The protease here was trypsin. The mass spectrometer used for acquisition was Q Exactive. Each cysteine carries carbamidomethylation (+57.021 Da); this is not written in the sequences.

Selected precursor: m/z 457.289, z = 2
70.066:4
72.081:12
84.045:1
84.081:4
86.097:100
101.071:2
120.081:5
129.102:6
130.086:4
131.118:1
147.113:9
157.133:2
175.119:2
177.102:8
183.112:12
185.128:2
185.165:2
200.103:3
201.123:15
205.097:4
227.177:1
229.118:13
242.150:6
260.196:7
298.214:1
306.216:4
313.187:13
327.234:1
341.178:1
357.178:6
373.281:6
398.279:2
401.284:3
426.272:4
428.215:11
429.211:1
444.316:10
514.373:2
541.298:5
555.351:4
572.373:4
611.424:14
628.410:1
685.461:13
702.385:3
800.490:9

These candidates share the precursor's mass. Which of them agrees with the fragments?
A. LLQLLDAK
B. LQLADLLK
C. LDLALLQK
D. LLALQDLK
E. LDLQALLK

Candidate E: LDLQALLK.

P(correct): 99%
Identified fragments: 84.045 immonium Q-17, 84.081 immonium K-17, 86.097 immonium L/I, 101.071 immonium Q, 129.102 y(1)-18, 130.086 y(1)-17, 147.113 y(1), 157.133 int(AL-28), 185.128 int(AL), 200.103 int(QA), 201.123 a(2), 227.177 int(LL), 229.118 b(2), 242.150 int(LQ), 260.196 y(2), 298.214 int(ALL), 313.187 int(LQA), 357.178 int(DLQ), 373.281 y(3), 426.272 int(LQAL), 428.215 int(DLQA), 444.316 y(4), 541.298 b(5), 555.351 y(5)-17, 572.373 y(5), 685.461 y(6), 800.490 y(7)